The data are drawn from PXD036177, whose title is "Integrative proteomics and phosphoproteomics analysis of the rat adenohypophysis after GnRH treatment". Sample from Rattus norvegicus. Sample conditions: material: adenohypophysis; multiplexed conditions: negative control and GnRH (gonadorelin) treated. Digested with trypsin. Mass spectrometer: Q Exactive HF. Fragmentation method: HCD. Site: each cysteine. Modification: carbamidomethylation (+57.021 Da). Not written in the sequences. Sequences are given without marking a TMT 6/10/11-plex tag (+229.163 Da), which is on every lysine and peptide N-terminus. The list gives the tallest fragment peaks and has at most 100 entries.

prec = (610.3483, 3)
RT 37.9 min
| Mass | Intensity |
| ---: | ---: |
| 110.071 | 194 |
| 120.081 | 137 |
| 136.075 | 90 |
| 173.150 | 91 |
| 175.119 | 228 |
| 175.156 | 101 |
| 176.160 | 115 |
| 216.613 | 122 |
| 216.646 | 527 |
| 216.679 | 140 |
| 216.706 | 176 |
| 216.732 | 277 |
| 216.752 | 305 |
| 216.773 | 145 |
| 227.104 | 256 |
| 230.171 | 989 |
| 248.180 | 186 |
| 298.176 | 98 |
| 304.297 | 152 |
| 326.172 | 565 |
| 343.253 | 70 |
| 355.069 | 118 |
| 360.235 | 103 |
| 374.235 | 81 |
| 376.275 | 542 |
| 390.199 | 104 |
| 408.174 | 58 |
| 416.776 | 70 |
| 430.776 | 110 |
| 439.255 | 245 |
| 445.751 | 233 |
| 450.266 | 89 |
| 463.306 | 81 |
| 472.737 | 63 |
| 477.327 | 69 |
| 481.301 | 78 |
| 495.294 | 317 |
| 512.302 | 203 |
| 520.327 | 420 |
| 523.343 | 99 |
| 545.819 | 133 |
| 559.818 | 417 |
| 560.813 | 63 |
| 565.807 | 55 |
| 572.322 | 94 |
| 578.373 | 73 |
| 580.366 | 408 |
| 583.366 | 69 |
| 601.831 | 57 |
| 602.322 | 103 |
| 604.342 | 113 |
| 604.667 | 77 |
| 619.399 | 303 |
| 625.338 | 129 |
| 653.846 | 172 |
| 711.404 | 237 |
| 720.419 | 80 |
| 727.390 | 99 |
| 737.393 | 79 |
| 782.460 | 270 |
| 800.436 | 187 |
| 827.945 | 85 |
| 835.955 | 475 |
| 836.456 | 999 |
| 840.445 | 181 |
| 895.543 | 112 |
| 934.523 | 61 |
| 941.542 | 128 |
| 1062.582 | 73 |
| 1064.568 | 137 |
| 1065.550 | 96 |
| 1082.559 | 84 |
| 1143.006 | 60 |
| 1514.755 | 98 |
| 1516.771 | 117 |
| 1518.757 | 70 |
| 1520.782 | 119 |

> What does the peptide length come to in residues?
The peptide has 9 residues.

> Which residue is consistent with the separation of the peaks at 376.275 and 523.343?
A gap of 147.068 fits phenylalanine (F), residue mass 147.068.

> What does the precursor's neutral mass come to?
It comes to 1828.023 Da, via (m/z − 1.00728) × 3.

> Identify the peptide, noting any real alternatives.
CKLEEMGFK
Estimated probability: 99%

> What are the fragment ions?
120.081 [imm(F)], 230.171 [cleaved tag], 374.235 [b2^2+], 376.275 [y1], 390.199 [b1], 430.776 [b3^2+], 495.294 [b4^2+], 523.343 [y2], 559.818 [b5^2+], 580.366 [y3], 604.342 [prec-18^3+], 604.667 [prec-17^3+], 625.338 [b6^2+], 653.846 [b7^2+], 711.404 [y4], 720.419 [y8^2+], 727.390 [b8^2+], 840.445 [y5], 1064.568 [y7-18], 1065.550 [y7-17], 1082.559 [y7]

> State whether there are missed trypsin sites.
Cleavage did not occur after K2; the total is 1.

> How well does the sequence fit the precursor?
Since the calculated m/z is 610.3471, the error works out to +1.9 ppm.

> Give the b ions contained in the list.
b1, b2, b3, b4, b5, b6, b7 and b8.